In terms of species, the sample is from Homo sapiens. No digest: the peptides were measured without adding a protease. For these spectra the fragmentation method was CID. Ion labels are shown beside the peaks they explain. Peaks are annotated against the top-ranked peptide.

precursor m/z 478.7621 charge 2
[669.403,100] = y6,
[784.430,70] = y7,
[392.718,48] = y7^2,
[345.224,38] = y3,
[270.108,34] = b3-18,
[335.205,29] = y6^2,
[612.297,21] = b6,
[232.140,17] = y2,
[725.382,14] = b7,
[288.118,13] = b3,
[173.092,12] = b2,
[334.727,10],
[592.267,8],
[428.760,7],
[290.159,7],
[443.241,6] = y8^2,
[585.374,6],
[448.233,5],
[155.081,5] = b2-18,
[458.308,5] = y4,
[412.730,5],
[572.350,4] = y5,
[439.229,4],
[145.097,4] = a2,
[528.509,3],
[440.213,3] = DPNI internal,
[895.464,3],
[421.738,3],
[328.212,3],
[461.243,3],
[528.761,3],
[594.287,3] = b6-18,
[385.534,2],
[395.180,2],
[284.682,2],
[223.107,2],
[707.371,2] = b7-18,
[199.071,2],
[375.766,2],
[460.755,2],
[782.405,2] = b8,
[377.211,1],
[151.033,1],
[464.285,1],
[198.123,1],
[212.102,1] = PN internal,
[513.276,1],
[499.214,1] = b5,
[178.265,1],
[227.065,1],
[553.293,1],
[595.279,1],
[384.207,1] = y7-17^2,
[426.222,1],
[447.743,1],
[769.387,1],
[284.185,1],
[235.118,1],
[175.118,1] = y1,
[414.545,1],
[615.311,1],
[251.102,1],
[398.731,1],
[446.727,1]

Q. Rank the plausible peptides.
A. ATDPNILGR
Reliability: almost certain, 99%

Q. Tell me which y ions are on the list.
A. y1, y2, y3, y4, y5, y6, y7 and y8.

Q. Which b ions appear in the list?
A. b2, b3, b5, b6, b7 and b8.